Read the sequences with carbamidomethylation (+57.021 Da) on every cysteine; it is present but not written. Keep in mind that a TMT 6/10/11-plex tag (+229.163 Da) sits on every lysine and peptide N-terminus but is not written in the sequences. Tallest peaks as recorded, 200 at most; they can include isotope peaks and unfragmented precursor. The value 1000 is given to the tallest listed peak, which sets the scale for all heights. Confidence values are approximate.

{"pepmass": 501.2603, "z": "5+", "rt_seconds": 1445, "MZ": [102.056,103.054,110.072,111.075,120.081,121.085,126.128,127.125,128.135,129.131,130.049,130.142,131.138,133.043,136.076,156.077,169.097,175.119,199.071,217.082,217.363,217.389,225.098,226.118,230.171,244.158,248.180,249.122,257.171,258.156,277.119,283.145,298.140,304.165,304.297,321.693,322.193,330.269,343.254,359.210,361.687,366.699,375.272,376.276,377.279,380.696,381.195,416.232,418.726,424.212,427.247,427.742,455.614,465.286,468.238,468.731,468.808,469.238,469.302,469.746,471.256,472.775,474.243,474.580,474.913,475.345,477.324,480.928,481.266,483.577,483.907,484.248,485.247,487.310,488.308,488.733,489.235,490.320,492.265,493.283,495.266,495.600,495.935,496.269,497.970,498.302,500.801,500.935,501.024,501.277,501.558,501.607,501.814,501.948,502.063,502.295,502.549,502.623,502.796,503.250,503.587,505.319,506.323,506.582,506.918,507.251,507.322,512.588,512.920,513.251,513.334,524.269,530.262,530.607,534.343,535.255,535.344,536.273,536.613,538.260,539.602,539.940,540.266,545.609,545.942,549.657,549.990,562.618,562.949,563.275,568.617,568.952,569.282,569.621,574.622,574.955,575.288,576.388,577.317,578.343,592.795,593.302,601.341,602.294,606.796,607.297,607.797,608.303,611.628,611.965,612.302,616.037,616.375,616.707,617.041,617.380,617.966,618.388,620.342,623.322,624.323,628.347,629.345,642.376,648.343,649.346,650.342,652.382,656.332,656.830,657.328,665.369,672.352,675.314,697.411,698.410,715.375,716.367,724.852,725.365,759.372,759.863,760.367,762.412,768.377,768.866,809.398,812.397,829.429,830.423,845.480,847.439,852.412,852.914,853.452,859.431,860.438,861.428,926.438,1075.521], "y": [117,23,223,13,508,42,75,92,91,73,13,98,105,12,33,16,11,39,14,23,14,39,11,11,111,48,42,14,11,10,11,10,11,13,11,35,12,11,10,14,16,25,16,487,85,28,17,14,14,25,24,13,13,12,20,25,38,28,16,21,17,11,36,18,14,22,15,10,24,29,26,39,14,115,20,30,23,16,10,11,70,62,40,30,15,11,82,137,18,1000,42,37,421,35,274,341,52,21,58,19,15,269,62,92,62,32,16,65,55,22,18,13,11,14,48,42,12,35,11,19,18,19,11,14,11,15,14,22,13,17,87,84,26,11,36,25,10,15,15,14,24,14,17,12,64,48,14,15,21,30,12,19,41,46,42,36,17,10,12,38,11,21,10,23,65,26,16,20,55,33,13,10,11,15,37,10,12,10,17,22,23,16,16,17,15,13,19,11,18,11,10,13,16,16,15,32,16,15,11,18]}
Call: EYTHSEVHVHSVSEFEK (secure, 99%)
Molecular formula: C106[13C]8H170N26[15N]2O35 | Mass error: +2.3 ppm | Bond coverage: 15 of 16 | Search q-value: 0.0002 | Taxon: Rattus norvegicus | Observed mass: 2501.265 Da
Labelled peaks:
E immonium 102.06
H immonium 110.07
H immonium isotope 111.08
F immonium 120.08
F immonium isotope 121.09
reporter ion 126.13
reporter ion 127.13
reporter ion 128.14
reporter ion 129.13
reporter ion 130.14
reporter ion 131.14
Y immonium 136.08
internal SE-H2O 199.07
internal SE 217.08
internal HS 225.10
whole tag 230.17
y(2)-H2O 2+ 244.16
internal EF-CO 249.12
internal EF 277.12
b(1) 359.21
y(1) 376.28
y(1) isotope 377.28
b(4) 2+ 380.70
b(4) 2+ isotope 381.20
b(5) 2+ 424.21
b(10) 3+ 483.58
b(10) 3+ isotope 483.91
y(2)-H2O 487.31
b(6) 2+ 488.73
b(6) 2+ isotope 489.24
y(2) 505.32
y(2) isotope 506.32
b(11) 3+ 512.59
b(11) 3+ isotope 512.92
b(11) 3+ 2nd isotope 513.25
b(12) 3+ 545.61
b(12) 3+ isotope 545.94
b(13) 3+ 574.62
b(13) 3+ isotope 574.96
b(13) 3+ 2nd isotope 575.29
b(8) 2+ 606.80
b(8) 2+ isotope 607.30
b(8) 2+ 2nd isotope 607.80
b(8) 2+ 3rd isotope 608.30
b(3) 623.32
b(3) isotope 624.32
y(3) 652.38
b(9) 2+ 656.33
b(9) 2+ isotope 656.83
b(9) 2+ 2nd isotope 657.33
b(11)-H2O 2+ 759.37
b(11) 2+ 768.38
b(13) 2+ 861.43
b(7) 1075.52

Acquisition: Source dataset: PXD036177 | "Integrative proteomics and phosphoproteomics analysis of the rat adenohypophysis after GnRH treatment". The biological source of the sample is Rattus norvegicus. Sample details: material: adenohypophysis; multiplexed conditions: negative control and GnRH (gonadorelin) treated. The protein sample was treated with trypsin for digestion. Instrument: Q Exactive HF (fragmentation by HCD).